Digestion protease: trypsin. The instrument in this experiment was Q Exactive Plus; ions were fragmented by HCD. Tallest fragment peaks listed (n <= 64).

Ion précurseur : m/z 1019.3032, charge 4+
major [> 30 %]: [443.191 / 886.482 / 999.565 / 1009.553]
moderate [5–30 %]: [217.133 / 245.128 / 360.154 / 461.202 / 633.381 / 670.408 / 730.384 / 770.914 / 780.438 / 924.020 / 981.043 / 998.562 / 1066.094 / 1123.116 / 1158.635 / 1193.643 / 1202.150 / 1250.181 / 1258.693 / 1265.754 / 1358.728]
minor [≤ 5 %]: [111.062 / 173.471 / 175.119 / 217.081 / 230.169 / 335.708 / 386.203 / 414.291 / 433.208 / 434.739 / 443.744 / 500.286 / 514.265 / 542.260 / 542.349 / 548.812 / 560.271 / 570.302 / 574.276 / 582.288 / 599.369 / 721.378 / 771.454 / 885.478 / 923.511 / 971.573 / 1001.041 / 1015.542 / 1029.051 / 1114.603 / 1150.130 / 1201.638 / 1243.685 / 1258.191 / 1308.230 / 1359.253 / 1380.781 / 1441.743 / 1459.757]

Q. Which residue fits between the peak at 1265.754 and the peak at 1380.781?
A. The peaks are 115.027 apart, matching aspartate (D) with residue mass 115.027.

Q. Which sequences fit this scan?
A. [TMT6plex]-LAQGATDLPFDTVISANIGNPQQLDQK[TMT6plex]PITFFR [0.99]

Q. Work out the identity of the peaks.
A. 175.119 = y1 | 217.081 = int. TD | 217.133 = int. PF-CO | 230.169 = tag ion | 245.128 = int. PF | 360.154 = int. PFD | 386.203 = int. ISAN | 414.291 = b2 | 461.202 = int. PFDT | 542.349 = b3 | 560.271 = int. PFDTV | 570.302 = y4 | 582.288 = int. PQQLD | 599.369 = b4 | 633.381 = y8 2+ | 670.408 = b5 | 771.454 = b6 | 780.438 = y6 | 886.482 = b7 | 924.020 = y13 2+ | 971.573 = a8 | 981.043 = y14 2+ | 999.565 = b8 | 1001.041 = y15-NH3 2+ | 1009.553 = y15 2+ | 1066.094 = y16 2+ | 1114.603 = y17-NH3 2+ | 1123.116 = y17 2+ | 1150.130 = y18-NH3 2+ | 1158.635 = y18 2+ | 1193.643 = y19-NH3 2+ | 1202.150 = y19 2+ | 1243.685 = b10 | 1250.181 = y20-NH3 2+ | 1258.693 = y20 2+ | 1265.754 = y8 | 1308.230 = y21 2+ | 1380.781 = y9 | 1441.743 = b12-H2O | 1459.757 = b12

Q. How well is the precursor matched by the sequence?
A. By calculation the m/z is 1019.3071, which means an error of -3.8 ppm.

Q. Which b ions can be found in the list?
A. b2, b3, b4, b5, b6, b7, b8, b10 and b12.

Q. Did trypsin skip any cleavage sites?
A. No, none.

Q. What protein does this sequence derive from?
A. Glutamate pyruvate transaminase (CTHT_0044020, G0S8Z8, Chaetomium thermophilum), residues 42 to 74.